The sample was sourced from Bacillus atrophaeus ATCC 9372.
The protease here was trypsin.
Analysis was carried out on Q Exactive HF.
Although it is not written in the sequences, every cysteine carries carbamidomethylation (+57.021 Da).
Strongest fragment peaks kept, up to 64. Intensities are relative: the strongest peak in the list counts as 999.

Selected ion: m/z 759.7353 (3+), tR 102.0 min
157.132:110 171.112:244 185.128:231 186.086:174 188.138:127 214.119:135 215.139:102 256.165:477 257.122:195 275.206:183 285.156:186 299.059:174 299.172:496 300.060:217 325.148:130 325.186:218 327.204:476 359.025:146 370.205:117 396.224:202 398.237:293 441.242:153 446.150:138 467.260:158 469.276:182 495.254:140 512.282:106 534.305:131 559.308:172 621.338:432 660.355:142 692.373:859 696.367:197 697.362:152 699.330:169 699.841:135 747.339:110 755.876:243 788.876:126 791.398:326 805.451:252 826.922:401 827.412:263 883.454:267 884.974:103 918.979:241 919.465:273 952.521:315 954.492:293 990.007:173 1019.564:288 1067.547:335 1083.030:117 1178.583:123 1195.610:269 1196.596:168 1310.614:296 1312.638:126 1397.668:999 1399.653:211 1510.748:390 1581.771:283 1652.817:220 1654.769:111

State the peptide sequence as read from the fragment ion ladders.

The precursor's neutral mass is 2276.184 Da, given m/z 759.7353 and charge 3+.

Reading from the C-terminal end, the y series starts at water plus a proton (19.018):
y2 275.206: +256.188 = tentatively K + K
y4 534.305: +259.099 = a gap that could be C(+57.02) + V, or M + Q
y5 621.338: +87.033 = S
y6 692.373: +71.035 = A
y7 805.451: +113.078 = L/I
y8 952.521: +147.070 = F
y9 1067.547: +115.026 = D
y10 1195.610: +128.063 = Q
y12 1397.668: +202.058 = a gap that could be A + M, or D + S
y13 1510.748: +113.080 = L/I
y14 1581.771: +71.023 = A
y15 1652.817: +71.046 = A
Remainder from the last y ion to MH+: 624.37 = an unread stretch

b series (read from the N-terminus; start 1.007, a proton):
b2 171.112: +170.105 = a gap that could be A + V, or G + L/I
b3 299.172: +128.060 = Q
b4 370.205: +71.033 = A
b5 441.242: +71.037 = A
b6 512.282: +71.040 = A

From b 512.282, y 1652.817 and the neutral mass: 113.10 = L/I

Reading, N- to C-terminus: <170.105>QAAALAAL<202.058>QDFLAS<259.099><256.188> (unresolved stretches are given as masses). Leu and Ile weigh the same, so both are written L.

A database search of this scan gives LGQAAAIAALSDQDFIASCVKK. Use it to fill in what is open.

170.105 = LG (calculated 170.106)
202.058 = SD (calculated 202.059)
259.099 = C[Carbamidomethyl]V (calculated 259.099)
256.188 = KK (calculated 256.190)
Peptide mass: 2276.183 Da (calculated).

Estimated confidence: 0.99
Peak labels: y2 = 275.21, y4 = 534.31, y5 = 621.34, y6 = 692.37, y7 = 805.45, y8 = 952.52, y9 = 1067.55, y10 = 1195.61, y11 = 1310.61, y12 = 1397.67, y12++ = 699.33, y13 = 1510.75, y13++ = 755.88, y14 = 1581.77, y14++ = 791.40, y15 = 1652.82, y15++ = 826.92, y16++ = 883.45, y17++ = 918.98, y18++ = 954.49, y19++ = 990.01, b2 = 171.11, b3 = 299.17, b4 = 370.21, b5 = 441.24, b6 = 512.28, y10-NH3 = 1178.58, b6-NH3 = 495.25, int. AI-CO = 157.13, int. AI = 185.13, int. GQ = 186.09, int. AAA = 214.12, int. AAI = 256.17, int. GQA = 257.12, int. SDQD = 446.15